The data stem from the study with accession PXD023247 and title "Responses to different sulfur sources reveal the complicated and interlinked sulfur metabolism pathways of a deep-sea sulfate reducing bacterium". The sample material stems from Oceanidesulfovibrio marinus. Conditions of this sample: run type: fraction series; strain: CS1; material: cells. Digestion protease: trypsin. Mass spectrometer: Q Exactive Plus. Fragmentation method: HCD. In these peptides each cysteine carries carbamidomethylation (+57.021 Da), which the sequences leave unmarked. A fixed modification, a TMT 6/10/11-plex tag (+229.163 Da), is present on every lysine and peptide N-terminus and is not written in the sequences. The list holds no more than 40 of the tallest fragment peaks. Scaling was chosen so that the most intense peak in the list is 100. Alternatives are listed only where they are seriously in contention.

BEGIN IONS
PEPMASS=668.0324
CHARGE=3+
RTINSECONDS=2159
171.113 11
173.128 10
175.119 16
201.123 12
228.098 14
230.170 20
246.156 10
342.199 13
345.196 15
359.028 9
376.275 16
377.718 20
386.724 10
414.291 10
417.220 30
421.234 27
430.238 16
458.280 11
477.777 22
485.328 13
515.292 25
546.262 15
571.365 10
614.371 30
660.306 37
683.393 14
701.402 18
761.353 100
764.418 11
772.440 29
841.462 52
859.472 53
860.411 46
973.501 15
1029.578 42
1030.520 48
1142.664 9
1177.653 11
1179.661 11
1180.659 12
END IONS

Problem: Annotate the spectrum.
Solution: 175.119 -> y1; 246.156 -> y2; 417.220 -> y4; 546.262 -> y5; 660.306 -> y6; 761.353 -> y7; 973.501 -> y9; 1030.520 -> y10; 414.291 -> b2; 485.328 -> b3; 614.371 -> b4; 701.402 -> b5; 772.440 -> b6; 859.472 -> b7; 1029.578 -> b9; 1142.664 -> b10; 683.393 -> b5-H2O; 841.462 -> b7-H2O; 171.113 -> IG internal; 173.128 -> SI-CO internal; 201.123 -> SI internal; 230.170 -> intact tag

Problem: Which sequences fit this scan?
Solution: AIAESASIGLVTNEGNAR [very strong]

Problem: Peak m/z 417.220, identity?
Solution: Peak at m/z 417.220, assigned y4: the last 4 residues (GNAR), charge 1+.

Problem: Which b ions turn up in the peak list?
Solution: b2, b3, b4, b5, b6, b7, b9 and b10.

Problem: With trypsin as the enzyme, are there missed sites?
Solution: None.

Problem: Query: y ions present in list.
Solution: y1, y2, y4, y5, y6, y7, y9 and y10.